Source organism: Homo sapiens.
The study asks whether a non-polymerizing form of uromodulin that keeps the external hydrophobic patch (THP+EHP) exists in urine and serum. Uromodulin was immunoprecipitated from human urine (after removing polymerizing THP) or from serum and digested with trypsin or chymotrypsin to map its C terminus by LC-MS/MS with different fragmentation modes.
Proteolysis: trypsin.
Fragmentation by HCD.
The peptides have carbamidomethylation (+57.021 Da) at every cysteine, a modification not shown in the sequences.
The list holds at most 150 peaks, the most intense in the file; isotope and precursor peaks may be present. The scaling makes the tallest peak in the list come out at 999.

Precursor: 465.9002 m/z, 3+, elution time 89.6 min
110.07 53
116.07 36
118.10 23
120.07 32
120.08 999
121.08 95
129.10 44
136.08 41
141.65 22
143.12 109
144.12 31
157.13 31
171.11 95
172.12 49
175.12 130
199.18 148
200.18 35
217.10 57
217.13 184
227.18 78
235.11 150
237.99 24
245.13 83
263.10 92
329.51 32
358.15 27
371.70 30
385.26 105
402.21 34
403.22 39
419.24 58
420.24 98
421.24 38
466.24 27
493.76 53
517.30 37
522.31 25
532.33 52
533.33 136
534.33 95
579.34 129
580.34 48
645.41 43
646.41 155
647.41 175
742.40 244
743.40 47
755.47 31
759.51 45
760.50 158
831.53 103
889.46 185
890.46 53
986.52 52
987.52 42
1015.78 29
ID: FDFPFYGHPLR (confidence 0.99)
Modifications: none
Formula: C70H90N16O15
Matched intensity: 57%
Bonds covered: 8 of 10
Source protein: Plexin domain-containing protein 1 (PLXDC1, Q8IUK5)
Protein positions: 139-149
Measured neutral mass: 1394.679 Da
Specificity: one end was not made by the enzyme
Residues whose order the peaks leave open: F1-D2, P9-L10
Fragment assignments: 110.07 = immonium H | 120.08 = immonium F | 121.08 = immonium F M+1 | 136.08 = immonium Y | 175.12 = y(1) | 217.13 = internal-FP-CO | 235.11 = a(2) | 245.13 = internal-FP | 263.10 = b(2) | 329.51 = y(8)+++ | 358.15 = internal-YGH | 371.70 = y(6)++ | 385.26 = y(3) | 493.76 = y(8)++ | 522.31 = y(4) | 579.34 = y(5) | 580.34 = y(5) M+1 | 742.40 = y(6) | 743.40 = y(6) M+1 | 889.46 = y(7) | 890.46 = y(7) M+1 | 986.52 = y(8) | 987.52 = y(8) M+1